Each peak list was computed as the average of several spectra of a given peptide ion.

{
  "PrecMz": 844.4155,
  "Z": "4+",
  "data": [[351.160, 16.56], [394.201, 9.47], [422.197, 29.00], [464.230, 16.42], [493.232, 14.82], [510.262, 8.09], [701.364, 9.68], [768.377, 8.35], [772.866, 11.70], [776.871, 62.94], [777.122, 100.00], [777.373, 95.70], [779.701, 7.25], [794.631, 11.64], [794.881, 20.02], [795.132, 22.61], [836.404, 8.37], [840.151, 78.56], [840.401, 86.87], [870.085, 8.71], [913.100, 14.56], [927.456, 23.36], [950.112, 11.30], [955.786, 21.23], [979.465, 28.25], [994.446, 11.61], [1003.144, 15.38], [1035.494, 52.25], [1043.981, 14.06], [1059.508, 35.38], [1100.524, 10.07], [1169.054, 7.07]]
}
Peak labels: b4-17 (351.160), b5-17 (422.197), y7(2+) (464.230), b6-17 (493.232), b6 (510.262), y5 (701.364), y27(4+) (776.871), y27(4+) 13C (777.122), y27(4+) 13C2 (777.373), y19(3+) (779.701), y28(4+) (794.631), y28(4+) 13C (794.881), y28(4+) 13C2 (795.132), y21(3+) (836.404), p-17(4+) (840.151), p-17(4+) 13C (840.401), y22(3+) (870.085), y23(3+) (913.100), y7 (927.456), y24(3+) (955.786), y25(3+) (979.465), y16(2+) (994.446), y26(3+) (1003.144), y27(3+) (1035.494), y17(2+) (1043.981), y18(2+) (1100.524), y19(2+) (1169.054)
Call: QAAPAAQETAVHIVYVDRPEDADPEEFHIR - 90%
Monoisotopic mass: 3373.6327 Da | Bond coverage: 14 of 29

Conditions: The sample was sourced from Zea mays. The data were collected using CID fragmentation.